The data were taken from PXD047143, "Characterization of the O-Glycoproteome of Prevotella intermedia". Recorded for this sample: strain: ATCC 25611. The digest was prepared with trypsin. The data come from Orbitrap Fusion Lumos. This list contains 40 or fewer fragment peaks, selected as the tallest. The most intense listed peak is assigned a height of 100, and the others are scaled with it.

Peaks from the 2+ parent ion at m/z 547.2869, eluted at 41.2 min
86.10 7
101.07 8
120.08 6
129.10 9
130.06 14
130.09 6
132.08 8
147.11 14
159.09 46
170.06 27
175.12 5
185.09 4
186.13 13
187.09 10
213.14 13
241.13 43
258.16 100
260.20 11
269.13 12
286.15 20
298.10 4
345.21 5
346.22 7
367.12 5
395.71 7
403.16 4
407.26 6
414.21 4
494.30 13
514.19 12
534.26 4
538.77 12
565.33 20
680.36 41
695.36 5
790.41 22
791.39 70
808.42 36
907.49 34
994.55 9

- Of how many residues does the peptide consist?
  Number of residues: 9.

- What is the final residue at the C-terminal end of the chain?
  Lysine [K].

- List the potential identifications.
  WVQN[Deamidated]ASFLK
Confidence: firm

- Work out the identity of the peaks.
  imm(L/I): 86.10
imm(Q): 101.07
imm(F): 120.08
y1-H2O: 129.10
y1-NH3: 130.09
y1: 147.11
imm(W): 159.09
a2: 258.16
y2: 260.20
b2: 286.15
y7-H2O++: 395.71
y3: 407.26
b3: 414.21
y4: 494.30
parent-NH3++: 538.77
y5: 565.33
y6: 680.36
y7-H2O: 790.41
y7-NH3: 791.39
y7: 808.42
y8: 907.49

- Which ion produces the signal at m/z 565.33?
  The ion y5 gives the peak at m/z 565.33; it corresponds to the last 5 residues (ASFLK), charge 1+.

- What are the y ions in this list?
  y1, y2, y3, y4, y5, y6, y7 and y8.

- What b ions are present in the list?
  b2 and b3.

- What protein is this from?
  SusC/RagA family protein (CTM58_09530, A0A2M8TWG0), residues 949 to 957; the same sequence is also encoded elsewhere (other genes: 13).